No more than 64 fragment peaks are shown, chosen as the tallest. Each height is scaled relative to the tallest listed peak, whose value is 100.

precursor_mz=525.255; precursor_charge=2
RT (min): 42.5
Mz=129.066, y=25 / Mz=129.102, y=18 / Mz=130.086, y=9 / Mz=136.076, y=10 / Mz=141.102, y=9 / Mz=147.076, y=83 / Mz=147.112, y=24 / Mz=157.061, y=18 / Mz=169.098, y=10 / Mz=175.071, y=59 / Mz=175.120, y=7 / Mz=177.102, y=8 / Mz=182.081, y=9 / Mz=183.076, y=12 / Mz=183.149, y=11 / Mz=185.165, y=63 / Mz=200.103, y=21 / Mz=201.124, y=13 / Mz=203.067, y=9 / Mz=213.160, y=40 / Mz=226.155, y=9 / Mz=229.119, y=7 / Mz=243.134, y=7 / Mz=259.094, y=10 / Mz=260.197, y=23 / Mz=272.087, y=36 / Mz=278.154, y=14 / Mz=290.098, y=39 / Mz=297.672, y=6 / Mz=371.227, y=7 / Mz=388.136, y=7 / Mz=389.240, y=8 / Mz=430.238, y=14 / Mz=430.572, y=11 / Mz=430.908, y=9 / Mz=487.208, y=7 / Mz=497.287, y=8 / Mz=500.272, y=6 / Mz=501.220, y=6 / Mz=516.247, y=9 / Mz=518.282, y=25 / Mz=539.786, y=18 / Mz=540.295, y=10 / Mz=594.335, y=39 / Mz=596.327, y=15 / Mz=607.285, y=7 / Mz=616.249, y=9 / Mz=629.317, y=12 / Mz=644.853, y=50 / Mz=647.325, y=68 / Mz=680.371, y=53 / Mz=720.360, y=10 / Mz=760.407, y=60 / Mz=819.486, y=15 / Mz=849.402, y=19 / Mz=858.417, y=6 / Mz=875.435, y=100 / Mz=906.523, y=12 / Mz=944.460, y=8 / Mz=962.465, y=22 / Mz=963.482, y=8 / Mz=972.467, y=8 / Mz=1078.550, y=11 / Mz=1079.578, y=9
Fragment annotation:
| m/z | ion |
|---|---|
| 129.102 | y1-H2O |
| 130.086 | y1-NH3 |
| 147.076 | a2 |
| 147.112 | y1 |
| 157.061 | b2-H2O |
| 175.071 | b2 |
| 201.124 | int. DL-CO |
| 203.067 | int. SD |
| 229.119 | int. DL |
| 243.134 | int. LE |
| 259.094 | int. EE |
| 260.197 | y2 |
| 272.087 | b3-H2O |
| 290.098 | b3 |
| 371.227 | y3-H2O |
| 388.136 | int. EEE |
| 389.240 | y3 |
| 500.272 | y4-H2O |
| 501.220 | int. LEEE |
| 516.247 | precursor-H2O++ |
| 518.282 | y4 |
| 629.317 | y5-H2O |
| 647.325 | y5 |
| 760.407 | y6 |
| 875.435 | y7 |
| 944.460 | y8-H2O |
| 962.465 | y8 |
Putative peptide: SSDLEEELK (confidence 99%)
Formula: C43H72N10O20
Calculated monoisotopic mass: 1048.4924 Da
Explained intensity: 54%
Cleavages seen: 8 of 8
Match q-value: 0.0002
Stretches of unproven order: none

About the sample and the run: organism=Rattus norvegicus. Liver powder solubilised in 1% SDS, reduced with TCEP, alkylated with MMTS, SP4 cleanup, Lys-C/trypsin digestion, C18 desalting; 50 cm C18 nanoLC, 120 min gradient, Orbitrap Exploris 480 DDA with FAIMS (-40/-60 V). Conditions of this sample: strain: BXH6 recombinant inbred; material: liver; genotype: wild type. Enzyme used for proteolysis: trypsin. Fragment spectra were generated by HCD and measured on Orbitrap Exploris 480.